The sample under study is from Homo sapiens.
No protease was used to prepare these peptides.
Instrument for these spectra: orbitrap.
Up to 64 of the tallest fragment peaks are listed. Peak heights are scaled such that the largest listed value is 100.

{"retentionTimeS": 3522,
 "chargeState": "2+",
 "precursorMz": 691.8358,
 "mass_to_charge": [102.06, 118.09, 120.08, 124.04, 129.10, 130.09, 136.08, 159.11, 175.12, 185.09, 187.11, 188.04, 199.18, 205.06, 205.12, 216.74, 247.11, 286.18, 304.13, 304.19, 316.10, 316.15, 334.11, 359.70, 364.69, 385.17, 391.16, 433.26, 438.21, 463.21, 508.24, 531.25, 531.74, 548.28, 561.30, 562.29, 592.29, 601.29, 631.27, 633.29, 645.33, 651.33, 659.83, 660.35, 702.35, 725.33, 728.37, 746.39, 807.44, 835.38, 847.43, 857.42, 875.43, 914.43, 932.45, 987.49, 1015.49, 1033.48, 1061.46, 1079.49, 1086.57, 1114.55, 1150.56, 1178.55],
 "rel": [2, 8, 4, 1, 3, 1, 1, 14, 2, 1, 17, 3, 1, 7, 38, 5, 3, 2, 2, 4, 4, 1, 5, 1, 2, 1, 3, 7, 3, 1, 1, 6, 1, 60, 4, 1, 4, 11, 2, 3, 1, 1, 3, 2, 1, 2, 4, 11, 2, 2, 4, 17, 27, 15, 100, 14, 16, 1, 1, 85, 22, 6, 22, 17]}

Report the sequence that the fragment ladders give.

The precursor ion (m/z 691.8358, charge 2+) has a neutral mass of 1381.657 Da.

y ions, from the C-terminus, starting at water plus a proton (19.018):
y1 118.09: +99.07 = V
y2 205.12: +87.03 = S
y3 304.19: +99.07 = V
y5 508.24: +204.05 = perhaps C + T, or G + M(+15.99) (order unknown)
y(n) 835.38: +327.14 = a gap, left open
From the end of the y ladder to the whole peptide (MH+): 547.28 = a gap, left open

b series, reading in from the N-terminus, initial value a proton (1.007):
b(n) 433.26: +432.25 = a gap, left open
b(n) 548.28: +115.02 = D
b(n) 645.33: +97.05 = P
b(n) 746.39: +101.06 = T
b(n) 875.43: +129.04 = E
b(n) 932.45: +57.02 = G
b(n) 1079.49: +147.04 = M(+15.99)
b(n) 1178.55: +99.06 = V
Remainder from the last b ion to MH+ minus water: 186.10 = perhaps S + V (order unknown)

These steps get as far as [gap 432.25]DPTEGM[+15.9949]VSV, leaving the gaps open.

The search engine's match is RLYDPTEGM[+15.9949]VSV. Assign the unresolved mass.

RLY accounts for the 432.25 gap (calc. 432.249).
The whole peptide comes to 1381.655 Da, against 1381.657 measured.

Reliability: 99%
Fragment assignments:
118.09: y1
205.12: y2
304.19: y3
508.24: y5
835.38: y8
433.26: b3
548.28: b4
645.33: b5
746.39: b6
875.43: b7
438.21: b7++
932.45: b8
1079.49: b9
1178.55: b10
633.29: b11++
187.11: y2-H2O
286.18: y3-H2O
531.25: b4-NH3
728.37: b6-H2O
364.69: b6-H2O++
857.42: b7-H2O
914.43: b8-H2O
1015.49: b9-CH4SO
1061.46: b9-H2O
531.74: b9-NH3++
847.43: a7
1150.56: a10
205.06: internal-GM[+15.9949]
247.11: internal-M[+15.9949]V
304.13: internal-GM[+15.9949]V
316.10: internal-EGM[+15.9949]-H2O
334.11: internal-EGM[+15.9949]
385.17: internal-PTEG
391.16: internal-GM[+15.9949]VS
102.06: imm. E
136.08: imm. Y